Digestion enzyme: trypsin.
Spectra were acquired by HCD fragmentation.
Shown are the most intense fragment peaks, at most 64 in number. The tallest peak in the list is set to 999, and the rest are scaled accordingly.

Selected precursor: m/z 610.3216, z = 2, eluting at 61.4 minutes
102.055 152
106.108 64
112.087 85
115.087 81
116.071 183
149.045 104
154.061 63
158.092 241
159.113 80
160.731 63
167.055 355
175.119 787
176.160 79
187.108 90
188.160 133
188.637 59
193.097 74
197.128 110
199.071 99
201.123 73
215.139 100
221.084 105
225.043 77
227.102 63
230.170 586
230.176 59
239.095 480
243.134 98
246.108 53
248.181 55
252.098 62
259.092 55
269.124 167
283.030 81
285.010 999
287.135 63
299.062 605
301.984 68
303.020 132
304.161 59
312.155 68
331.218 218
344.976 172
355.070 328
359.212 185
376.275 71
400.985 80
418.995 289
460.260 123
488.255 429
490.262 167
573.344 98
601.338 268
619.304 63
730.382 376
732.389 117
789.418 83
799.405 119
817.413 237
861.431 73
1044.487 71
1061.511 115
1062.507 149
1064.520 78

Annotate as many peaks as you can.
175.119 = y1 +R, 304.161 = y2 +E, 490.262 = y4 +SV, 619.304 = y5 +E, 732.389 = y6 +L, 861.431 = y7 +E, 359.212 = b1 +(tmt)-E, 488.255 = b2 +E, 601.338 = b3 +L, 730.382 = b4 +E, 817.413 = b5 +S, 158.092 = y1-NH3, 287.135 = y2-NH3, 799.405 = b5-H2O, 331.218 = a1, 460.260 = a2, 573.344 = a3, 789.418 = a5, 102.055 = Imm-E, 112.087 = Imm-R-NH3, 230.170 = whole tag

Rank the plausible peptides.
(tmt)-EELESVER
Confidence: almost certain
Close rivals: n/a